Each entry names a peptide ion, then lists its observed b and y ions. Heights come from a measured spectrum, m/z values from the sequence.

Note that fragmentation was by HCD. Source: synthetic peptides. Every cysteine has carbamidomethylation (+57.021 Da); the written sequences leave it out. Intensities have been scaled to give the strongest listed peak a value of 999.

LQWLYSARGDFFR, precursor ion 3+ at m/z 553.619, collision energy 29
175.119 10 y1
242.150 220 b2
428.229 30 b3
469.256 40 y3
478.241 50 y8^2
559.773 150 y9^2
616.315 190 y10^2
709.354 999 y11^2
773.383 90 y12^2

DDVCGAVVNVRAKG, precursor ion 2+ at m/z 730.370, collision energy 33
204.134 120 y2
231.061 460 b2
275.171 50 y3
330.130 420 b3
431.272 160 y4
457.283 30 y9^2
485.793 50 y10^2
490.160 40 b4
530.341 120 y5
547.182 90 b5
565.809 430 y11^2
615.343 150 y12^2
618.219 280 b6
644.384 549 y6
672.856 50 y13^2
717.287 80 b7
743.452 959 y7
842.521 719 y8
913.558 280 y9
970.579 999 y10
1130.610 639 y11
1229.678 30 y12

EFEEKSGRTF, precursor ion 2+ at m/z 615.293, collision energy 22
277.118 250 b2
406.161 250 b3
477.238 500 y8^2
480.257 250 y4
482.230 125 b8^2
532.754 375 b9^2
535.203 250 b4
550.772 749 y9^2
567.289 999 y5
695.383 500 y6
824.426 500 y7
953.469 250 y8